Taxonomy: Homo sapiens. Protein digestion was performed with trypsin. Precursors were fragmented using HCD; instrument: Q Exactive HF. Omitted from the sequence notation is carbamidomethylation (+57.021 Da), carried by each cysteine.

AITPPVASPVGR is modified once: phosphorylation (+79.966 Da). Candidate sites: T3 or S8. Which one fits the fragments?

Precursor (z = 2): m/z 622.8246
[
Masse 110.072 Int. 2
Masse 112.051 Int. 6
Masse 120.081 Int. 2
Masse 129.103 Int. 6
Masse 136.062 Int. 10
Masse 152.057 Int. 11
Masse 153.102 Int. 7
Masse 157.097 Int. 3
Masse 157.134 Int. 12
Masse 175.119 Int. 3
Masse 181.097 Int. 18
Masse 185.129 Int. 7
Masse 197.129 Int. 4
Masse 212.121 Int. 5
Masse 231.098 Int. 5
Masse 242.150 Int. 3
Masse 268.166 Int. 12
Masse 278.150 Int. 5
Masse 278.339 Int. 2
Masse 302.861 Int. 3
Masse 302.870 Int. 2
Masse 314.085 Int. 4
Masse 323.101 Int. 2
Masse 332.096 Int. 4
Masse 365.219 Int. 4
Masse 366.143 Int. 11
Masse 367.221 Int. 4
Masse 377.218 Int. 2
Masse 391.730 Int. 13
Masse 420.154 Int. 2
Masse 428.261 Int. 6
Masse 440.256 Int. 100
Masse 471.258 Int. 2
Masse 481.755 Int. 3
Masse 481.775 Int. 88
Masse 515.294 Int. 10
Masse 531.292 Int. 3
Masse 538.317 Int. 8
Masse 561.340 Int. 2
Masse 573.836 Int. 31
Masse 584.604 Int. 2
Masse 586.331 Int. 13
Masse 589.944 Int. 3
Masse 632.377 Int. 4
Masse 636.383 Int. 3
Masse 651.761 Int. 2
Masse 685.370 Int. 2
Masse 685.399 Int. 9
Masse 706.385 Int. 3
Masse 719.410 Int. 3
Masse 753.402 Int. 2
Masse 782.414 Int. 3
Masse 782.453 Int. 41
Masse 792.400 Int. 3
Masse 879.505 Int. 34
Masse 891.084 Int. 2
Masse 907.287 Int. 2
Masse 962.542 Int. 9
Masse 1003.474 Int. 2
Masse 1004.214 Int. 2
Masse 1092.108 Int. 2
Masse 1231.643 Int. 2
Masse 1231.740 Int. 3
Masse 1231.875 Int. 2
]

What is seen for y9^2 at 440.256, y8 at 782.453 and y9 at 879.505 fits T3 and does not fit S8. Modification site T3, peptide AIT(ph)PPVASPVGR.

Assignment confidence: 99%
Ions assigned:
175.119,y1
428.261,y4
515.294,y5
586.331,y6
685.399,y7
782.453,y8
391.730,y8^2
879.505,y9
440.256,y9^2
185.129,b2
366.143,b3
962.542,y10-H3PO4
481.775,y10-H3PO4^2
538.317,y11-H3PO4^2
268.166,b3-H3PO4
365.219,b4-H3PO4
561.340,b6-H3PO4
632.377,b7-H3PO4
719.410,b8-H3PO4
157.134,a2
573.836,parent-H3PO4^2
129.103,internal VG-CO
157.097,internal VG
197.129,internal PV